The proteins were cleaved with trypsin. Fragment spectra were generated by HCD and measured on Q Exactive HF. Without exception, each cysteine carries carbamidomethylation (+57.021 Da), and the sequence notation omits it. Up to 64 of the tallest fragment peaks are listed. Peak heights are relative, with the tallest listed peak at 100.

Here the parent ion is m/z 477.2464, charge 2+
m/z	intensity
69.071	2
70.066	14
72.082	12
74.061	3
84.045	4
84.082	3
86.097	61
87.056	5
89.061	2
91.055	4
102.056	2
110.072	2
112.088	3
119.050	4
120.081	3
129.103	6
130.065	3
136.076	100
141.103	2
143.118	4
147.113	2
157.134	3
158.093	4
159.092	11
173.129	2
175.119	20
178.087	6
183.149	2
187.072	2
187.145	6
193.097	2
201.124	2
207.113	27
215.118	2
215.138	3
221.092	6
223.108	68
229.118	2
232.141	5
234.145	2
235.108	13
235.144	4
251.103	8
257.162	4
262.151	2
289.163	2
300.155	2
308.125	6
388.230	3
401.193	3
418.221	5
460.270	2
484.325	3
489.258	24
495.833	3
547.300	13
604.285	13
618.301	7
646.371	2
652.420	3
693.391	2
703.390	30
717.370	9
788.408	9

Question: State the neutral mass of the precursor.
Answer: 952.478 Da, where the mass equals 2 times (m/z − 1.00728).

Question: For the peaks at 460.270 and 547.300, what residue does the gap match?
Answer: Measured gap 87.030 versus residue mass 87.032: a match to serine (S).

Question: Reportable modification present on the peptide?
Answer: No modifications to list.

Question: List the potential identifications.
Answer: SYGVSWVR
Conf.: 0.98

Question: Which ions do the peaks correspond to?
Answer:
- 72.082: Imm-V
- 112.088: Imm-R-NH3
- 136.076: Imm-Y
- 158.093: y1-NH3
- 159.092: Imm-W
- 175.119: y1
- 193.097: internal YG-CO
- 221.092: internal YG
- 223.108: a2
- 251.103: b2
- 257.162: y2-NH3
- 308.125: b3
- 460.270: y3
- 547.300: y4
- 646.371: y5
- 703.390: y6

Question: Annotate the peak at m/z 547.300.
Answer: The peak at m/z 547.300 belongs to y4, i.e. the last 4 residues (SWVR), charge 1+.

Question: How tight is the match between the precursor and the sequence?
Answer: Computed m/z 477.2456, giving +1.7 ppm error.